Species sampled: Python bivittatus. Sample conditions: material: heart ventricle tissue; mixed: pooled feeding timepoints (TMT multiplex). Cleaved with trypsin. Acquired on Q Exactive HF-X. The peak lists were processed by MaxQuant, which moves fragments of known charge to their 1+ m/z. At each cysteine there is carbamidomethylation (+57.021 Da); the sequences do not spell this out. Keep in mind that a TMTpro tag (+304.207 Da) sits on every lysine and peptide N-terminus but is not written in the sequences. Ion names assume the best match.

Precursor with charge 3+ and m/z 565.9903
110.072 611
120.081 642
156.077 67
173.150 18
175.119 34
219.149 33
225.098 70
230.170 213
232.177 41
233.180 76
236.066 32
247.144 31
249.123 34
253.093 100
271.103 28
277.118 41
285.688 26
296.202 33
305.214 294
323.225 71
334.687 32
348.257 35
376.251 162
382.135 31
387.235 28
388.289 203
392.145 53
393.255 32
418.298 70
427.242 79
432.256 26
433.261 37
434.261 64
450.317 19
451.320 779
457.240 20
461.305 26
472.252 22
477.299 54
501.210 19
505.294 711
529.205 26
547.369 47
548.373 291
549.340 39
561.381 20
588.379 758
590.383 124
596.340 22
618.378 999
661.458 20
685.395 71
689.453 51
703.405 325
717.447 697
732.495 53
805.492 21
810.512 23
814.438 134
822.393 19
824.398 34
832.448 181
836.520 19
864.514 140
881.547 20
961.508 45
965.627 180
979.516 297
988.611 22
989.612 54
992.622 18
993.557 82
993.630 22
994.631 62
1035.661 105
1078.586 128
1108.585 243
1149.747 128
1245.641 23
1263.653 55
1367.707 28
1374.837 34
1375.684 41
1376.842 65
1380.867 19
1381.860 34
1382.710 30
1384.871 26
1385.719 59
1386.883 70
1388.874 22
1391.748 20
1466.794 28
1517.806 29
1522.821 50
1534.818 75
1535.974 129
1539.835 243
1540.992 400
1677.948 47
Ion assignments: 110.07 (immonium H); 120.08 (immonium F); 219.15 (internal-VF-CO); 225.10 (internal-DH-CO); 247.14 (internal-VF); 249.12 (internal-FE-CO); 253.09 (internal-DH); 277.12 (internal-FE); 305.21 (whole tag); 348.26 (a1); 376.25 (b1); 382.14 (internal-EDH); 392.15 (internal-FED); 451.32 (y1); 477.30 (a2); 505.29 (b2); 529.21 (internal-FEDH); 588.38 (y2); 590.38 (a3); 596.34 (y7++); 618.38 (b3); 685.40 (y3-H2O); 689.45 (a4); 703.41 (y3); 717.45 (b4); 814.44 (y4-H2O); 832.45 (y4); 836.52 (a5); 864.51 (b5); 961.51 (y5-H2O); 979.52 (y5); 993.56 (b6); 1078.59 (y6); 1108.59 (b7); 1245.64 (b8)
ID: AEIVFEDHK, probability 99%
PTMs: only the fixed ones | Elemental formula: C65[13C]14H124N14[15N]4O22 | Calculated monoisotopic mass: 1694.9489 Da | Precursor mass error: +0.1 ppm | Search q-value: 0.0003 | From protein: Filamin-B isoform X1 (FLNB, A0A9F2NB81) | Residues: 2269-2277 | Protein's organism: Python bivittatus | Neutral mass: 1694.949 Da | Order taken from the database: none